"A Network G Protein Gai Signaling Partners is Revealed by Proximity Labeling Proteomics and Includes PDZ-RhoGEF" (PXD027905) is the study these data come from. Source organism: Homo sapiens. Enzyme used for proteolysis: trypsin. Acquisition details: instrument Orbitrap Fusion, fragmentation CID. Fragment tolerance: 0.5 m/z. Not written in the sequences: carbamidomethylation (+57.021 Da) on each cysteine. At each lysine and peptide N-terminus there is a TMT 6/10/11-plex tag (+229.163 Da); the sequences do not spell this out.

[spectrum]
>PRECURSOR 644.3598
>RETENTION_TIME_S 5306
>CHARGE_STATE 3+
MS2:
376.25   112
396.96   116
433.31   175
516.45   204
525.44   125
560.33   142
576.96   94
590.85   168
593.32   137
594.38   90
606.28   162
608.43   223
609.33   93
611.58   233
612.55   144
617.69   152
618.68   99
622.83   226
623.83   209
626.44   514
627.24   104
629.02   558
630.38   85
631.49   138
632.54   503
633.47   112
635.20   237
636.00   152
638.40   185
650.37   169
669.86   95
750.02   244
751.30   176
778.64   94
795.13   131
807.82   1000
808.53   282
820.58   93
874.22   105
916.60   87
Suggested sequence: HQVVVISGMTGCGK [very strong]
PTMs: only the fixed ones
Calculated monoisotopic mass: 1930.0534 Da
Intensity explained: 25%
Protein match: Putative ATP-dependent RNA helicase DHX57 (DHX57, Q6P158)
Location: 560-573
Taxon: Homo sapiens
Neutral mass: 1930.058 Da
Residues the ladder does not order: H1-V5, I6-G8
Interpreted peaks: 376.25 (y1) | 396.96 (b5^2+) | 433.31 (y2) | 525.44 (b8^2+) | 590.85 (b9^2+) | 593.32 (y3) | 632.54 (b10-H2O^2+) | 650.37 (y4) | 750.02 (b12^2+) | 751.30 (y5) | 778.64 (b13^2+)